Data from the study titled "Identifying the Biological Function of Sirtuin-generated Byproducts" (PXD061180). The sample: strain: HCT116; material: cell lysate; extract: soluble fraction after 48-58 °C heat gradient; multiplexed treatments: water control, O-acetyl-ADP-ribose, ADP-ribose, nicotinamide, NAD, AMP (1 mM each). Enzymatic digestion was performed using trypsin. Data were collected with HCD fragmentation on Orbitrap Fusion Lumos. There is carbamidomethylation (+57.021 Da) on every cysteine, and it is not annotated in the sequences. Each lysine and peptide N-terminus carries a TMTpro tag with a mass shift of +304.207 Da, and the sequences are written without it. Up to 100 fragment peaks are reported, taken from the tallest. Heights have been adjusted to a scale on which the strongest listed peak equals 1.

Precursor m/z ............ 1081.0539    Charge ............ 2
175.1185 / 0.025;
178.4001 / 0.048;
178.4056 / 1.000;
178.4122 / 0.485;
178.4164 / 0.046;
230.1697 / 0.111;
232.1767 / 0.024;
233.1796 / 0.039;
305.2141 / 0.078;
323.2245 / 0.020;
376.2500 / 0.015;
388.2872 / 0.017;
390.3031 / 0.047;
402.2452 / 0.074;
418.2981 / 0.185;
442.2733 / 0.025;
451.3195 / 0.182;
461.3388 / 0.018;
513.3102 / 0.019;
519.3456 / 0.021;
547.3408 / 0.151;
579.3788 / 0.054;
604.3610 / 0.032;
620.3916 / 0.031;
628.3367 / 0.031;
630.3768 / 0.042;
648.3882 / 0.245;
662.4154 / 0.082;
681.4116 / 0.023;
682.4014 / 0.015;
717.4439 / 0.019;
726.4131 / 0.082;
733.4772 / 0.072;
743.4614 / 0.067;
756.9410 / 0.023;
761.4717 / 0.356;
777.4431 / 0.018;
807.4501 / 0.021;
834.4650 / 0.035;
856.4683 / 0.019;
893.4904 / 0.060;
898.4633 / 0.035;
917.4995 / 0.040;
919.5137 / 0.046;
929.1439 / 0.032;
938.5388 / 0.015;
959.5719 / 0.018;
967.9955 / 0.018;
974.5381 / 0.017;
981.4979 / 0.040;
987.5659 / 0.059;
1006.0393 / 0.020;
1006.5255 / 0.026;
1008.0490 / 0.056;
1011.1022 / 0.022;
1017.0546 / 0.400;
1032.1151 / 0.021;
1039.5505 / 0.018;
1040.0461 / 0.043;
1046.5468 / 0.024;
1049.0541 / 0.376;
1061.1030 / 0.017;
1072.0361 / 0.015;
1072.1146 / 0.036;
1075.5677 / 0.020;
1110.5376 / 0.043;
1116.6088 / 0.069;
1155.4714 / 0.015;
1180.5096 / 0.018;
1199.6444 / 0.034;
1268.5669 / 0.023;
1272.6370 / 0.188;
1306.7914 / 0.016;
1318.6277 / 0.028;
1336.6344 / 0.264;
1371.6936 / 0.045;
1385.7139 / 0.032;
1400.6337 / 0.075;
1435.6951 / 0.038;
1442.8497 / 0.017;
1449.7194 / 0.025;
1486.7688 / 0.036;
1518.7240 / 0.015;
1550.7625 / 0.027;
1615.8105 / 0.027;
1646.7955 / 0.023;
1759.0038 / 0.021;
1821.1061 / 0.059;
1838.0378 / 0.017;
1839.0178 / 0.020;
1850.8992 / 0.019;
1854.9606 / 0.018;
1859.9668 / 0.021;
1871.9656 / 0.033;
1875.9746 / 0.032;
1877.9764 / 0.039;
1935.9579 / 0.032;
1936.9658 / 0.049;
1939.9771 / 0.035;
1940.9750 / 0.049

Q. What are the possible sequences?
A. LETLPEEM(ox)GDM(ox)QK
ID confidence: firm, 99%

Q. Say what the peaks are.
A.
451.3195,y1
579.3788,y2
726.4131,y3
898.4633,y5
1400.6337,y9
418.2981,b1
547.3408,b2
648.3882,b3
761.4717,b4
987.5659,b6
1116.6088,b7
1435.6951,b10
662.4154,y3-CH4SO
777.4431,y4-CH4SO
834.4650,y5-CH4SO
981.4979,y6-CH4SO
1110.5376,y7-CH4SO
1336.6344,y9-CH4SO
1449.7194,y10-CH4SO
1550.7625,y11-CH4SO
630.3768,b3-H2O
743.4614,b4-H2O
1199.6444,b8-CH4SO
1371.6936,b10-CH4SO
1518.7240,b11-CH4SO
1646.7955,b12-CH4SO
390.3031,a1
519.3456,a2
620.3916,a3
733.4772,a4
959.5719,a6
1049.0541,parent-CH4SO^2
305.2141,whole tag